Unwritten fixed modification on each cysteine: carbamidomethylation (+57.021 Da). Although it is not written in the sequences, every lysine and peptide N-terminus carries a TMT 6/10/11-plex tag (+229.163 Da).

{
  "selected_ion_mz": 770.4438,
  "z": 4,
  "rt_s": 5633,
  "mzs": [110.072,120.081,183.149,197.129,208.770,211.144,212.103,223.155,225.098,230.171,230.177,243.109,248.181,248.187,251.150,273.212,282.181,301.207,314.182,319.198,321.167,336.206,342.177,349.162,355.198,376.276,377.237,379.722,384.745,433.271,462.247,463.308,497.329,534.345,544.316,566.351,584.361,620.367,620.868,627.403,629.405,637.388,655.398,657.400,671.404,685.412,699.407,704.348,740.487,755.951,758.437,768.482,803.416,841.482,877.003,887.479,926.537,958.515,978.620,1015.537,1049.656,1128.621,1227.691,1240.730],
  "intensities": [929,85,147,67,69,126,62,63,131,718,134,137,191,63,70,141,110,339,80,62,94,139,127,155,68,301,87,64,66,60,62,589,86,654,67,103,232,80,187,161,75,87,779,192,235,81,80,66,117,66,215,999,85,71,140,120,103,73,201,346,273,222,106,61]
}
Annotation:
110.07 imm(H)
183.15 internal LP-CO
197.13 internal PV
211.14 internal LP
212.10 internal PN
223.16 y2-H2O++
225.10 internal SH
230.17 tag ion
243.11 internal GGGA
251.15 internal HL
273.21 a1
282.18 internal ALP
301.21 b1
336.21 y4++
349.16 internal PNH
355.20 internal PVSA
376.28 y1
379.72 y5++
462.25 internal PNHL
463.31 y2
497.33 b3
534.35 y3
566.35 b4-H2O
584.36 b4
627.40 a5
637.39 b5-H2O
655.40 b5
671.40 y4
699.41 b12++
740.49 a6
755.95 b13++
758.44 y5
768.48 b6
841.48 b16++
877.00 b17++
887.48 y6
926.54 b18++
958.52 y7
978.62 b8
1015.54 y8
1049.66 b9
1128.62 y9
1227.69 y10
Top hit: APVSALPLAPNHLGGGAVVLGAESHASK
Probability correct: 99%
Alternative assignments: none
Molecular formula: C132[13C]8H230N36[15N]2O39
Monoisotopic mass: 3077.7391 Da
Error: +2.3 ppm
Intensity explained: 83%
Bonds covered: 21 of 27
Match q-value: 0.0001
Taxon: Homo sapiens
Order not fixed by the main ion series: P2-V3, P7-L8, P10-H12

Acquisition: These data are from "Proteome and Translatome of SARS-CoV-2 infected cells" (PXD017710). The sample originates from Homo sapiens. The sample: run type: fraction series; material: cells; fraction: 8. The proteins were cleaved with trypsin. Data were collected with HCD fragmentation on Q Exactive HF.